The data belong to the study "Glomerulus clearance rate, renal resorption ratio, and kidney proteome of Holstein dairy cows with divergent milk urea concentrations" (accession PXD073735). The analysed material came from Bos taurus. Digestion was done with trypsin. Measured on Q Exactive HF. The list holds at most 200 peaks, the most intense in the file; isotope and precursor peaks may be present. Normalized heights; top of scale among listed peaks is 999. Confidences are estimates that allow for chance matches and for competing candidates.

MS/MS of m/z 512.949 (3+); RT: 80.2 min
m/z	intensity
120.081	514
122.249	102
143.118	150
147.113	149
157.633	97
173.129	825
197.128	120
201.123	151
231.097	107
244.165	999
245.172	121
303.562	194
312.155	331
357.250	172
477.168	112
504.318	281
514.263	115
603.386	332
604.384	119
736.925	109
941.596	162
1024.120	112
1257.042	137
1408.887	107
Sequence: SLGFTEEGIVFLPK (90%)
Chemical formula: C73H113N15O21 | Calculated monoisotopic mass: 1535.8235 Da | Explained intensity: 65%
Interpreted peaks: imm(F) at 120.081 | y1 at 147.113 | a2 at 173.129 | b2 at 201.123 | int. TE at 231.097 | y2 at 244.165 | y3 at 357.250 | y4 at 504.318 | y5 at 603.386 | y5 13C at 604.384